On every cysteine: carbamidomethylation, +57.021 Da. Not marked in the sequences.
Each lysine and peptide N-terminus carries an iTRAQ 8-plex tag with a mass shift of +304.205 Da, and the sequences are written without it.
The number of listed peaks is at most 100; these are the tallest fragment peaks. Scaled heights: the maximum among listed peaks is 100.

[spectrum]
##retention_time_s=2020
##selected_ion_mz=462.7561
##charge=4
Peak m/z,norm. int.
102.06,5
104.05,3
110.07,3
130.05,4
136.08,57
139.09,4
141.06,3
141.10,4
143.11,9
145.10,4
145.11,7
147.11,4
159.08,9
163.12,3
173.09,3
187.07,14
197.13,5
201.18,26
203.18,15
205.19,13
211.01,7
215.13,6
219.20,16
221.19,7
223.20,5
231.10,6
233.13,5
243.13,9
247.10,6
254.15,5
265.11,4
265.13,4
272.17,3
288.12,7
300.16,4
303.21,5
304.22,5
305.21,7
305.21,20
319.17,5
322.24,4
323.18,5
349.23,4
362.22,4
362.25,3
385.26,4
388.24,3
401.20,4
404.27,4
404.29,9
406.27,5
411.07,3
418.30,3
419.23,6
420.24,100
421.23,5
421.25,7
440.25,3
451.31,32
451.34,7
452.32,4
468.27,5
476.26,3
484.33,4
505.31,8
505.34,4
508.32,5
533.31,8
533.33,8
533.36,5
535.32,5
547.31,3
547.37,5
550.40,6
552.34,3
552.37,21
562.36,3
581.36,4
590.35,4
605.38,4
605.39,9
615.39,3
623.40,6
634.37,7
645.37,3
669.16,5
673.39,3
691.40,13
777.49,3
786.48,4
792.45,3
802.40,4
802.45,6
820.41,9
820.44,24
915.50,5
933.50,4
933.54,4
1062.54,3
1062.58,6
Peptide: DLTGELEYATK
Assignment confidence: 99%
Modified residues: only the fixed ones
Monoisotopic mass: 1847.0138 Da
Matched intensity: 40%
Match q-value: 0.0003
Neutral mass: 1846.995 Da
Assigned peaks:
* 102.06 = Imm-E
* 136.08 = Imm-Y
* 420.24 = b1+
* 451.31 = y1+
* 505.34 = a2+
* 533.33 = b2+
* 552.37 = y2+
* 605.39 = y3-H2O+
* 623.40 = y3+
* 634.37 = b3+
* 673.39 = b4-H2O+
* 691.40 = b4+
* 786.48 = y4+
* 792.45 = a5+
* 820.44 = b5+
* 915.50 = y5+
* 933.54 = b6+
* 1062.58 = b7+

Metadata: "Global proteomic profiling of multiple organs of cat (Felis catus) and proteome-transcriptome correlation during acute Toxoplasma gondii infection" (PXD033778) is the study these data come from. Species sampled: Felis catus. Sample conditions: time: 7 days post-infection. The proteins had been digested by trypsin. The mass spectrometer was TripleTOF 5600.